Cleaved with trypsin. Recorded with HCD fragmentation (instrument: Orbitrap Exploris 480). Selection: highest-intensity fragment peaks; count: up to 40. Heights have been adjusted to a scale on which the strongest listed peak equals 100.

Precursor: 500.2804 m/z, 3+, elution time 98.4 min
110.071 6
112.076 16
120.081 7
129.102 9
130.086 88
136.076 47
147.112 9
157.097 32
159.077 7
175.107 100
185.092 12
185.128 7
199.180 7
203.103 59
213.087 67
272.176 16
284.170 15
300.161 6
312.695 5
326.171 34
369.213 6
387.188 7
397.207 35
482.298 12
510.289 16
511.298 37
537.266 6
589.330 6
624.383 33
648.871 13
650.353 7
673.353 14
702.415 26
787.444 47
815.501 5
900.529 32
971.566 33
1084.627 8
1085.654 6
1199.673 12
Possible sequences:
  TTPDIALYLLNHK | very high, 99%
PTMs: none
Calculated monoisotopic mass: 1497.8191 Da
Mass error: +0.2 ppm
Matched intensity: 80%
Bonds covered: 9 of 12
Order taken from the database: D4-I5, L10-N11
Assignments: 147.112 y1, 284.170 y2, 511.298 y4, 624.383 y5, 312.695 y5(2+), 787.444 y6, 900.529 y7, 971.566 y8, 1199.673 y10, 648.871 y11(2+), 203.103 b2, 129.102 y1-H2O, 130.086 y1-NH3, 185.092 b2-H2O, 175.107 a2, 185.128 internal-IA, 213.087 internal-PD, 326.171 internal-PDI, 397.207 internal-PDIA, 510.289 internal-PDIAL, 673.353 internal-PDIALY, 110.071 imm(H), 136.076 imm(Y)